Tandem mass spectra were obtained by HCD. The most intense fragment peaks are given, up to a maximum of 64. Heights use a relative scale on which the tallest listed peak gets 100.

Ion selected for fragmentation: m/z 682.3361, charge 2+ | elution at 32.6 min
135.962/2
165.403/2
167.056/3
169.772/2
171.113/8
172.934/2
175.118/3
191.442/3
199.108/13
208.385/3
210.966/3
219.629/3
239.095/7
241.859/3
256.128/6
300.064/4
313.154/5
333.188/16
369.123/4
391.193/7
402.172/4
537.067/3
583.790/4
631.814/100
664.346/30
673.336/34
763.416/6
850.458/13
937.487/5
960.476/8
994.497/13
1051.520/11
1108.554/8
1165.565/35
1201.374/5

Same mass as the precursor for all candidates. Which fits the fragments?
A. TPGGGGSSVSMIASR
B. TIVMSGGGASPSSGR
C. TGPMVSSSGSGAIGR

Option A. b and y ion matches: 14 for A, 2 for B and 4 for C.

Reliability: very strong, 99%
Identified fragments:
ion	m/z
a(2)	171.113
y(1)	175.118
b(2)	199.108
b(3)	256.128
b(4)	313.154
y(3)	333.188
y(14) 2+	631.814
y(6)	664.346
p-H2O 2+	673.336
y(7)	763.416
y(8)	850.458
y(9)	937.487
y(10)	994.497
y(11)	1051.520
y(12)	1108.554
y(13)	1165.565